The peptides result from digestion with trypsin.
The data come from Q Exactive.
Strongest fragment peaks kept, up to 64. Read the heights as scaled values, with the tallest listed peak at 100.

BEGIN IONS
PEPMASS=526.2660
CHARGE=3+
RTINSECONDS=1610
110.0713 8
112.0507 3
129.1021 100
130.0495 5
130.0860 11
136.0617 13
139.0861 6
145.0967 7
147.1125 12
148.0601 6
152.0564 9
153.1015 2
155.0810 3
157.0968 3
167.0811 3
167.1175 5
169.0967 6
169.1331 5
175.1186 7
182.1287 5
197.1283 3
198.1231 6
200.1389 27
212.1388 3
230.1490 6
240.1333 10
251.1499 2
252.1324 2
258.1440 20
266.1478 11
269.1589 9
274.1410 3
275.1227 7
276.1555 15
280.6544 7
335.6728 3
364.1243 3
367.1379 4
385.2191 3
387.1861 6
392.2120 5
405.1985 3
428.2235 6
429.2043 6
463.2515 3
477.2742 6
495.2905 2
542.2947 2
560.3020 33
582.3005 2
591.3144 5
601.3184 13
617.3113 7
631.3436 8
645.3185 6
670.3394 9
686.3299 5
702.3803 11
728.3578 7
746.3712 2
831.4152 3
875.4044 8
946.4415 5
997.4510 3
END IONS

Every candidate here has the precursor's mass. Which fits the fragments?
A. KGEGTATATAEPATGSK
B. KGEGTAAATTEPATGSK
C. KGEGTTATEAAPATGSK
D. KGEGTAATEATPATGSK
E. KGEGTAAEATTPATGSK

(C)

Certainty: secure
Assigned peaks:
147.1125,y(1)
392.2120,y(4)
463.2515,y(5)
560.3020,y(6)
280.6544,y(6)(2+)
631.3436,y(7)
702.3803,y(8)
831.4152,y(9)
645.3185,b(7)
746.3712,b(8)
875.4044,b(9)
946.4415,b(10)
129.1021,y(1)-H2O
130.0860,y(1)-NH3
274.1410,y(3)-NH3
542.2947,y(6)-H2O
169.0967,b(2)-NH3
728.3578,b(8)-H2O
429.2043,b(9)-H2O(2+)
240.1333,int(AAP)